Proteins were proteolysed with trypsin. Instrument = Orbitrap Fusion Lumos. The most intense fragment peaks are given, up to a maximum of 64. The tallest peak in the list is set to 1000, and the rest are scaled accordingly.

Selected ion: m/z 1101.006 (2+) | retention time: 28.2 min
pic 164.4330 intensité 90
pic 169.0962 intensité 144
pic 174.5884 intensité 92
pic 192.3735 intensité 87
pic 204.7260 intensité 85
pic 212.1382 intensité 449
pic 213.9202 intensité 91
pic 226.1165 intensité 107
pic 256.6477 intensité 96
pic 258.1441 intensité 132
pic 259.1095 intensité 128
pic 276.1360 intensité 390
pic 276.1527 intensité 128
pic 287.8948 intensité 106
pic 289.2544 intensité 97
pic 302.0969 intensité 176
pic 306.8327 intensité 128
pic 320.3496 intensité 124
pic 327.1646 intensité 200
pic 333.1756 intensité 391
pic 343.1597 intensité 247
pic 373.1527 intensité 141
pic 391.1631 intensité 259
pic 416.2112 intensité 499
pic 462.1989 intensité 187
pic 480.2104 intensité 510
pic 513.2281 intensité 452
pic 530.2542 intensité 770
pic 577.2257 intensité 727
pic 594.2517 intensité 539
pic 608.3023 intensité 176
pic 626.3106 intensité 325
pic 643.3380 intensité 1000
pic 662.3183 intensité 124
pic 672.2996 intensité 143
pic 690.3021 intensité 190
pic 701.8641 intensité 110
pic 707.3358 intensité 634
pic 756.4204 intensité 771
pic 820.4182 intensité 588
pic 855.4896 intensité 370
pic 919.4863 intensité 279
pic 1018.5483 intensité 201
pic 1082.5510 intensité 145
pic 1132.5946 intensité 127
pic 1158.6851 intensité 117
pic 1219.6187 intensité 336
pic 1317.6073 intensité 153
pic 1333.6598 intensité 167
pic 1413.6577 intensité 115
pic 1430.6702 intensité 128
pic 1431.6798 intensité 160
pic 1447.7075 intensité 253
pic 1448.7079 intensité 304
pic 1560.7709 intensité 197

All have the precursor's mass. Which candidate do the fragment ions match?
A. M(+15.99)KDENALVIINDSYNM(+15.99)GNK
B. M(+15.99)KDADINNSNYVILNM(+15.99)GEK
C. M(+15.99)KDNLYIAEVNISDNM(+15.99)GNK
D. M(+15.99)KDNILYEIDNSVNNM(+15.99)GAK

B, namely M(+15.99)KDADINNSNYVILNM(+15.99)GEK.

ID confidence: 0.99
Explained peaks:
- b2-CH4SO, 212.1382
- y2-H2O, 258.1441
- b2-NH3, 259.1095
- b2, 276.1360
- y2, 276.1527
- internal DAD, 302.0969
- b3-CH4SO, 327.1646
- y3, 333.1756
- internal DIN, 343.1597
- b3-H2O, 373.1527
- b3, 391.1631
- y4-CH4SO, 416.2112
- b4, 462.1989
- y4, 480.2104
- b5-CH4SO, 513.2281
- y5-CH4SO, 530.2542
- b5, 577.2257
- y5, 594.2517
- b6-CH4SO, 626.3106
- y6-CH4SO, 643.3380
- a6, 662.3183
- b6-H2O, 672.2996
- b6, 690.3021
- y6, 707.3358
- y7-CH4SO, 756.4204
- y7, 820.4182
- y8-CH4SO, 855.4896
- y8, 919.4863
- y9-CH4SO, 1018.5483
- y9, 1082.5510
- y10-CH4SO, 1132.5946
- y11-CH4SO, 1219.6187
- b12-CH4SO, 1317.6073
- y12-CH4SO, 1333.6598
- y13-CH4SO, 1447.7075
- y13-CH4SO M+1, 1448.7079